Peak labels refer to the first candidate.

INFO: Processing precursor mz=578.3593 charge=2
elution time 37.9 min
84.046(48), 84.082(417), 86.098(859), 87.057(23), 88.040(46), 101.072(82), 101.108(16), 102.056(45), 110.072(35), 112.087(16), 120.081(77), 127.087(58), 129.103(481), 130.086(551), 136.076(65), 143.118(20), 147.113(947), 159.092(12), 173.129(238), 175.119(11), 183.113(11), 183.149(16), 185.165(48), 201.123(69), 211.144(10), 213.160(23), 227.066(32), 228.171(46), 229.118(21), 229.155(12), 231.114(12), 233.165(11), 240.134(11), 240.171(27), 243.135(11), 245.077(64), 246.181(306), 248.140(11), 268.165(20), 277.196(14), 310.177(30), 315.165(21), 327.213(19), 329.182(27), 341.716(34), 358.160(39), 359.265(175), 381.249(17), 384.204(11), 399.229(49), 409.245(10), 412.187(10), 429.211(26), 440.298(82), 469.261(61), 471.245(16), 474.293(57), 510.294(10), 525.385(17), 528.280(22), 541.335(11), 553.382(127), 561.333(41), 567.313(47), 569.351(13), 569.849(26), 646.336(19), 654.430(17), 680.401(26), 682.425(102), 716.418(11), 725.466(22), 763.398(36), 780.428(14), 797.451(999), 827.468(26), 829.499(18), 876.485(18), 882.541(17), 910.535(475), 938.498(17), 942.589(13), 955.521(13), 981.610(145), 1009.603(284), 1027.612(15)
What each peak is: y1 147.11 | y2 246.18 | y3 359.27 | y4 474.29 | y6 716.42 | y7 829.50 | y8 942.59 | b2 327.21 | b3 440.30 | b4 553.38 | b4²⁺ 277.20 | b5 682.43 | b5²⁺ 341.72 | b6 797.45 | b6²⁺ 399.23 | b7 910.54 | b8 1009.60 | y1-H2O 129.10 | y1-NH3 130.09 | y2-H2O 228.17 | y2-NH3 229.16 | b6-NH3 780.43 | a4 525.39 | a5 654.43 | a7 882.54 | a8 981.61 | prec-H2O²⁺ 569.35 | prec-NH3²⁺ 569.85 | int LV-CO 185.17 | int DL-CO 201.12 | int LV 213.16 | int ED-H2O 227.07 | int DL 229.12 | int LE 243.14 | int ED 245.08 | int LED 358.16 | int LLED 471.25 | immonium E-H2O 84.05 | immonium K-NH3 84.08 | immonium L/I 86.10 | immonium D 88.04 | immonium K 101.11 | immonium E 102.06 | immonium R-NH3 112.09
ID: (cam)-RLLLEDLVK
Confidence: more likely than not, 70%
Not ruled out: none

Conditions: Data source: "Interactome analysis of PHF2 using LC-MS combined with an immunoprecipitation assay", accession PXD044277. The sample is from Homo sapiens. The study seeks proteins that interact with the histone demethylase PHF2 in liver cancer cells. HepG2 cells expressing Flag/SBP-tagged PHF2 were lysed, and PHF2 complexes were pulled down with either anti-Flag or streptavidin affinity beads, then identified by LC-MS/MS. Recorded for this sample: strain: HepG2; material: cells; genotype: overexpression of Flag/SBP-tagged PHF2; extract: streptavidin affinity pull-down; treatment: bait: Flag/SBP-PHF2. For digestion, trypsin was used. Note that the data were acquired on Q Exactive with HCD fragmentation.